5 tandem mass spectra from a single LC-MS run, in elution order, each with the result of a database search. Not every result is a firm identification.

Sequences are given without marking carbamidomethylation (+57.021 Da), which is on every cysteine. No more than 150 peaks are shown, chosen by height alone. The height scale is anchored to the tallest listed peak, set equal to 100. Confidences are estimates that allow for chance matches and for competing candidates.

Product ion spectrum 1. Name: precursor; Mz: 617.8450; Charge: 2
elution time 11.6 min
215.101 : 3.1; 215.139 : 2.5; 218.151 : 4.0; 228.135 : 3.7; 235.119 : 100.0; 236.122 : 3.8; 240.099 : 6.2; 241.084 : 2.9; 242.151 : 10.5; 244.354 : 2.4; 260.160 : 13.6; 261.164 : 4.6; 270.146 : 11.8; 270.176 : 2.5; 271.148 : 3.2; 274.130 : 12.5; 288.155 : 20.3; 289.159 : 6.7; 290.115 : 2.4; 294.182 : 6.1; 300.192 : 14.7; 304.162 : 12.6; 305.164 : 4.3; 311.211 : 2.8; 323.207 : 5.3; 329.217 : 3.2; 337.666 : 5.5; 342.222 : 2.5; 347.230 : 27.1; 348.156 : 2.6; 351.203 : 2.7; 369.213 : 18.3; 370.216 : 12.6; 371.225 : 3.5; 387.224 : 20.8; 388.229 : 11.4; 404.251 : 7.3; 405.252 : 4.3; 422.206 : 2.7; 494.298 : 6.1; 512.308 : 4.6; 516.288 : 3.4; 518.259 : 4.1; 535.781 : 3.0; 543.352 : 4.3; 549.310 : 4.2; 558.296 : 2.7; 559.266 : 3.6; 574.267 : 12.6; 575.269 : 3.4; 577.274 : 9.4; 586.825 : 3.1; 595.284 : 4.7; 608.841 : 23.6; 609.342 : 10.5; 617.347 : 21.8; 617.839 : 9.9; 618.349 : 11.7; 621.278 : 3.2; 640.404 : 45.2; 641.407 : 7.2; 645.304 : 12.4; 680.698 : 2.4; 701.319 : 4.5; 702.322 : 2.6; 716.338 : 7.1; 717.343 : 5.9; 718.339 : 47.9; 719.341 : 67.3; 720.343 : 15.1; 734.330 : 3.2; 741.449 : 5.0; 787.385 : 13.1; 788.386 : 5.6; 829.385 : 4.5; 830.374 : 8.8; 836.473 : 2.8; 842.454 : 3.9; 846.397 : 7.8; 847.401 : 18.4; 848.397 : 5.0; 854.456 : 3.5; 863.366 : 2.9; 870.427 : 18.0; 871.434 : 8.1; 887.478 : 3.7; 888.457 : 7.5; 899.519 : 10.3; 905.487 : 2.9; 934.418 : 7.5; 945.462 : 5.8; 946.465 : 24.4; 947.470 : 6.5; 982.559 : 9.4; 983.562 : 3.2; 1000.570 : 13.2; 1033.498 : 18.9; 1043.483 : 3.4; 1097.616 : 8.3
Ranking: {"HPTGTTPPVK[Lactyl]K": "65%", "HPTGTTPPVKK[Lactyl]": "10%"}
These differ only in where the modification sits.
Annotated peaks (best match): 235.119 is b2, 236.122 is b2 M+1, 294.182 is int PPV, 329.217 is y2-H2O, 337.666 is b7-H2O^2+, 347.230 is y2, 371.225 is y6^2+, 494.298 is int PPVK[Lactyl], 535.781 is b10-H2O^2+, 543.352 is y4, 549.310 is y10^2+, 577.274 is b6-H2O, 595.284 is b6, 608.841 is parent-H2O^2+, 609.342 is parent-H2O^2+ M+1, 617.839 is parent^2+, 640.404 is y5, 641.407 is y5 M+1, 741.449 is y6, 888.457 is b9, 899.519 is y8, 982.559 is y9-H2O, 983.562 is y9-H2O M+1, 1000.570 is y9, 1097.616 is y10

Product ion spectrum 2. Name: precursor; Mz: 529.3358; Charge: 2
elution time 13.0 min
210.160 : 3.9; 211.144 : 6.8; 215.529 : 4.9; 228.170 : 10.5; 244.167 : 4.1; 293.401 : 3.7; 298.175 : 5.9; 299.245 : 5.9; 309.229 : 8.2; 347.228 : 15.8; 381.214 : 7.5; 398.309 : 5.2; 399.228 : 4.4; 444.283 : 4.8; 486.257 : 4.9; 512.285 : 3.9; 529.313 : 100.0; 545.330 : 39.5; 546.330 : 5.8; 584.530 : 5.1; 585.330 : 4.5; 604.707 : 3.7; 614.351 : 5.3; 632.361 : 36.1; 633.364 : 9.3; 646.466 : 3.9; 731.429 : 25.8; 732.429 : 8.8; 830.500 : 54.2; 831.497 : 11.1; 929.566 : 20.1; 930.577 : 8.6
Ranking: {"KVVVSPTK[Lactyl]K": "65%", "KVVVSPTKK[Lactyl]": "10%"}
These differ only in where the modification sits.
Annotated peaks (best match): 210.160 is b2-H2O, 211.144 is b2-NH3, 228.170 is b2, 299.245 is a3, 309.229 is b3-H2O, 347.228 is y2, 486.257 is int SPTK[Lactyl], 545.330 is y4, 546.330 is y4 M+1, 614.351 is y5-H2O, 632.361 is y5, 633.364 is y5 M+1, 731.429 is y6, 732.429 is y6 M+1, 830.500 is y7, 831.497 is y7 M+1, 929.566 is y8, 930.577 is y8 M+1

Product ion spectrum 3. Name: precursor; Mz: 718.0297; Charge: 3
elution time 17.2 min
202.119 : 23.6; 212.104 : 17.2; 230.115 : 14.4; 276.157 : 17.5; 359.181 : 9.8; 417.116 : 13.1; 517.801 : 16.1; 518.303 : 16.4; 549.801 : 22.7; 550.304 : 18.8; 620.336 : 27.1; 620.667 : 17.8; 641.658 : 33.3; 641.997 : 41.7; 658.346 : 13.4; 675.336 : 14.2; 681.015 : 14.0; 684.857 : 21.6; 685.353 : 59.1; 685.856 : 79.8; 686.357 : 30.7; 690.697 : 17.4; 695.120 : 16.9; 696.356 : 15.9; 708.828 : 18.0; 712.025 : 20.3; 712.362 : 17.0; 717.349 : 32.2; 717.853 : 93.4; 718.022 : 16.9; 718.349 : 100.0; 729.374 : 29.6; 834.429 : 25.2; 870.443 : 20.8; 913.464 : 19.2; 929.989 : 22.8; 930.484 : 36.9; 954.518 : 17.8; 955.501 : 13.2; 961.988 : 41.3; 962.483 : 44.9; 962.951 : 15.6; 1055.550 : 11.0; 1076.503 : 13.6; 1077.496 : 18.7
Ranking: {"QTPSAGK[Lactyl]AM[Oxidation]HTPKPAVGEEK": "30%", "QTPSAGKAM[Oxidation]HTPK[Lactyl]PAVGEEK": "5%"}
These differ only in where the modification sits.
Annotated peaks (best match): 202.119 is a2, 212.104 is b2-H2O, 230.115 is b2, 276.157 is y2, 712.025 is parent-H2O^3+, 712.362 is parent-H2O^3+ M+1, 729.374 is y7, 834.429 is y15^2+, 913.464 is y17^2+, 929.989 is y18-CH4SO^2+, 930.484 is y18-CH4SO^2+ M+1, 961.988 is y18^2+, 962.483 is y18^2+ M+1

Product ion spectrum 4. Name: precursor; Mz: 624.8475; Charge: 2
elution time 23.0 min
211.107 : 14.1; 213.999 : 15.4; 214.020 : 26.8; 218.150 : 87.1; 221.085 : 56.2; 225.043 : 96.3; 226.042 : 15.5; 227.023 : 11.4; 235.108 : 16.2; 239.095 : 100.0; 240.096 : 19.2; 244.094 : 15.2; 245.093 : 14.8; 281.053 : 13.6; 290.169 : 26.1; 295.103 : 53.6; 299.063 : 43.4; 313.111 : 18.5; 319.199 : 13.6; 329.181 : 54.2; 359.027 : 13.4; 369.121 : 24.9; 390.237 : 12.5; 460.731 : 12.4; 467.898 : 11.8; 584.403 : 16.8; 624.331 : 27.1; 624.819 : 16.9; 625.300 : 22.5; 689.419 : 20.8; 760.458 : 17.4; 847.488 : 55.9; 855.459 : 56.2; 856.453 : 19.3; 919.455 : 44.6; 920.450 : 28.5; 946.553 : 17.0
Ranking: {"SSQVSAGK[Lactyl]ITAK": "80%", "SSQVSAGKITAK[Lactyl]": "5%"}
These differ only in where the modification sits.
Annotated peaks (best match): 218.150 is y2, 319.199 is y3, 329.181 is int AGK[Lactyl], 689.419 is y6, 760.458 is y7, 847.488 is y8, 946.553 is y9

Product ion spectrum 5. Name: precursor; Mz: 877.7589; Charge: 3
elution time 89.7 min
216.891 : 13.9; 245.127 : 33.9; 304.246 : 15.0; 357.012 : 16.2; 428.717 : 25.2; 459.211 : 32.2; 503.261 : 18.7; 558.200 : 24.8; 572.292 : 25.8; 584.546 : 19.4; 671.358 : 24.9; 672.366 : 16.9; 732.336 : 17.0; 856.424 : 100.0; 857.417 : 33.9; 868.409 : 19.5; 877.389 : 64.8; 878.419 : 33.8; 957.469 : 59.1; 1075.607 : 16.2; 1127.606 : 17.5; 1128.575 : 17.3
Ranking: {"K[Lactyl]EELVPSEEDFQGITPGAQGPSSR via the M+1 peak": "40%"}
Annotated peaks: 245.127 is y2-NH3, 428.717 is y9^2+, 459.211 is b3, 503.261 is y5, 558.200 is int PSEED, 572.292 is b4, 671.358 is b5, 672.366 is b5 M+1, 856.424 is y9, 957.469 is y10

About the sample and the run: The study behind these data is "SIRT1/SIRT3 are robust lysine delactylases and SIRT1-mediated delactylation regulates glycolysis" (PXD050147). The sample was obtained from Homo sapiens. The study asks whether the sirtuins SIRT1 and SIRT3 remove lysine lactylation (Kla) and which proteins they target. Proteins from wild-type, SIRT1 knockout and SIRT3 knockout HepG2 cells were digested, and lactylated or acetylated peptides were enriched with pan-specific antibodies and quantified. HepG2 cell lysates were digested in solution with trypsin. Peptides were enriched with pan anti-Kla or pan anti-Kac antibody beads in NETN buffer, eluted with 0.1% TFA, and analysed label-free on a Q Exactive HF. Sample conditions: strain: HepG2; material: cells; health: hepatoblastoma; genotype: SIRT1 knockout; extract: lysine lactylation peptide enrichment (pan anti-Kla). Digestion: trypsin. Instrument used: Q Exactive HF. Fragmentation used: HCD.